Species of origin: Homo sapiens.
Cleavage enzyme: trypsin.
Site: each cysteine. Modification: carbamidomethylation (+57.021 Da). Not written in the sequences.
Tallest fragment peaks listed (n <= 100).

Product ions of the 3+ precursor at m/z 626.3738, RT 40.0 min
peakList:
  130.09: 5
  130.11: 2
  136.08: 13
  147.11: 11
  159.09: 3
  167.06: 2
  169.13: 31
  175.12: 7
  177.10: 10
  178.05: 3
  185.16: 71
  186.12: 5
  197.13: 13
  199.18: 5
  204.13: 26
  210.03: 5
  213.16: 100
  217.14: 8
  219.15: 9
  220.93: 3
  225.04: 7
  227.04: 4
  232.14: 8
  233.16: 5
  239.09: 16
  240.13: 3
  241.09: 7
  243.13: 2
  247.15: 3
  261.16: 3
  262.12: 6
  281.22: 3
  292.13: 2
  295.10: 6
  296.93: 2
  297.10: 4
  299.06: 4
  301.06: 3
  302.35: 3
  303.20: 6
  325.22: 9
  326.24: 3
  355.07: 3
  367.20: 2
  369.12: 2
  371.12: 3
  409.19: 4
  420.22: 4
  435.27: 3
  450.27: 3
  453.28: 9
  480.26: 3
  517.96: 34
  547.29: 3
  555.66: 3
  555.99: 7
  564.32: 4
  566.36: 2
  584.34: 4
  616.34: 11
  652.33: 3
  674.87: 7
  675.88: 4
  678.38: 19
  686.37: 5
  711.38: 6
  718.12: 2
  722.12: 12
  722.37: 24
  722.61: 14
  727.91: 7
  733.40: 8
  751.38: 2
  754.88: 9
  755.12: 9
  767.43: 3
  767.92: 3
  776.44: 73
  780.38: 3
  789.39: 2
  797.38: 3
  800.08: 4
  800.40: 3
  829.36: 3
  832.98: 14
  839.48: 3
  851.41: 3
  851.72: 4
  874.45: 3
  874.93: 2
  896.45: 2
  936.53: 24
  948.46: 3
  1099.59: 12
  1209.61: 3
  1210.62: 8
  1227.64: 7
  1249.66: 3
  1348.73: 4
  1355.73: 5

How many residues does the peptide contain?
The peptide has 16 residues.

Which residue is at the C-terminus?
Lysine, written K.

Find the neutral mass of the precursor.
1876.100 Da, calculated as (m/z − 1.00728) × 3.

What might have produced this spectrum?
VLIPVKQYPKFNFVGK
Conf.: near certain
Not ruled out: none

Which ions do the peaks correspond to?
213.16 → b2
776.44 → y13(2+)
185.16 → a2
517.96 → y13(3+)
169.13 → int. PV-CO
204.13 → y2
936.53 → y8
678.38 → y11(2+)
832.98 → y14(2+)
136.08 → Y immonium
197.13 → int. PV
1099.59 → y9
616.34 → int. PVKQY
147.11 → y1
325.22 → int. PVK
219.15 → int. FV-CO
453.28 → int. PVKQ
1210.62 → y10-NH3
1227.64 → y10
727.91 → y12(2+)
711.38 → y6
303.20 → y3
262.12 → int. FN
186.12 → y2-H2O
130.09 → y1-NH3
1355.73 → y11
564.32 → y5
420.22 → int. KQY
409.19 → int. FNF
326.24 → b3
555.66 → y14(3+)
547.29 → y5-NH3
767.92 → y13-NH3(2+)
839.48 → y7
450.27 → y4
247.15 → int. FV
292.13 → int. QY